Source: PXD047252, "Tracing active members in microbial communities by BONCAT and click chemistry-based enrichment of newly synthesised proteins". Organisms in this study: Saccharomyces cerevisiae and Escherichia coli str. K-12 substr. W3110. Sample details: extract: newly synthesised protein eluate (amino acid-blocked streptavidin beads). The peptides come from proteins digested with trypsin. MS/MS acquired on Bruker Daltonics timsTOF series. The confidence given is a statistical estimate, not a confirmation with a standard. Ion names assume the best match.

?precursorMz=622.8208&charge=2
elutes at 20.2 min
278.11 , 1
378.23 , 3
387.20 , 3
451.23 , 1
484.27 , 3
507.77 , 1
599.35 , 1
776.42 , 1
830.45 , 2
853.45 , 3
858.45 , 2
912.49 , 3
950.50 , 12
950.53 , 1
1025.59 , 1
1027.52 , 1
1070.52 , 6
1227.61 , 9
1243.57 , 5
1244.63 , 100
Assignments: {"b2": 278.11, "y6++": 378.23, "y3": 387.20, "y8++": 484.27, "y5": 599.35, "a7": 830.45, "y7-NH3": 853.45, "b7": 858.45, "y8-NH3": 950.50, "b9": 1070.52, "prec": 1244.63}
Ranked matches:
- NYPDRVLPDR: 99%
Modifications: none
Monoisotopic mass: 1243.6309 Da
Precursor error: -3.1 ppm
Intensity explained: 85%
Protein match: Malate synthase A (aceB, P08997)
Taxon: Escherichia coli
Residues the ladder does not order: N1-Y2, P3-D4, V6-L7, P8-D9